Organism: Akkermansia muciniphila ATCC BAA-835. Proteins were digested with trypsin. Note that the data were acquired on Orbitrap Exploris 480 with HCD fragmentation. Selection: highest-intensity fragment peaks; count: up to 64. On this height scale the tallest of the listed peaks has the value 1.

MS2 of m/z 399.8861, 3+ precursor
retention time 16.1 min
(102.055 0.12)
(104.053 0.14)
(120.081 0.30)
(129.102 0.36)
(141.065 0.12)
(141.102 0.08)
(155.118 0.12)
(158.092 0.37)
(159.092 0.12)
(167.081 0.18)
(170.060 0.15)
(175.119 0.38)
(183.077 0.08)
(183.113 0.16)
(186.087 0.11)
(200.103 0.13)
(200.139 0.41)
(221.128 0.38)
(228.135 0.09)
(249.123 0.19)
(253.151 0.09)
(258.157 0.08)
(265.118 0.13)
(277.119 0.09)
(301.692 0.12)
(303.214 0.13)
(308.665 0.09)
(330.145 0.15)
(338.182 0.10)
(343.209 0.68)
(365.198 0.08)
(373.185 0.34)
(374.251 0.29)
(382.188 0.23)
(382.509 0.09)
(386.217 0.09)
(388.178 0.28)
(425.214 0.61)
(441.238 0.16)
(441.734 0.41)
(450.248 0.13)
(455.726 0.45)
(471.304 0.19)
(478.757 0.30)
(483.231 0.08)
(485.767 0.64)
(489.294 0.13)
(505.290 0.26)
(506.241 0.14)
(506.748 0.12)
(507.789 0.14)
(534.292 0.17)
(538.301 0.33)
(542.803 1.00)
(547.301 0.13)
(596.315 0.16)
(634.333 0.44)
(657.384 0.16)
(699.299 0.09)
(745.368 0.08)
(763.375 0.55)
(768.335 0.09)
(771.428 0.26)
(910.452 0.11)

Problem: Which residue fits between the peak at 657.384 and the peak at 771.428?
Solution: The separation is 114.044, consistent with asparagine (N) at residue mass 114.043.

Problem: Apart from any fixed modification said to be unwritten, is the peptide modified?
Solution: No, nothing to report.

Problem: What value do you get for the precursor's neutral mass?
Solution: With 1.00728 as the proton mass, (m/z − 1.00728) × 3 = 1196.636 Da.

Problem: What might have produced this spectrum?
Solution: NLAQNWKPAR (prob. 90%)

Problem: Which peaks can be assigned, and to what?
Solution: 158.092 is y1-NH3, 159.092 is imm W, 175.119 is y1, 200.139 is a2, 228.135 is b2, 343.209 is y3, 386.217 is y6^2+, 441.734 is y7-NH3^2+, 450.248 is y7^2+, 471.304 is y4, 485.767 is y8^2+, 657.384 is y5, 771.428 is y6
Looks chimeric with: NATFEEMAKR (3+), giving 186.087 is b2, 303.214 is y2, 374.251 is y3, 505.290 is y4, 634.333 is y5, 763.375 is y6, 910.452 is y7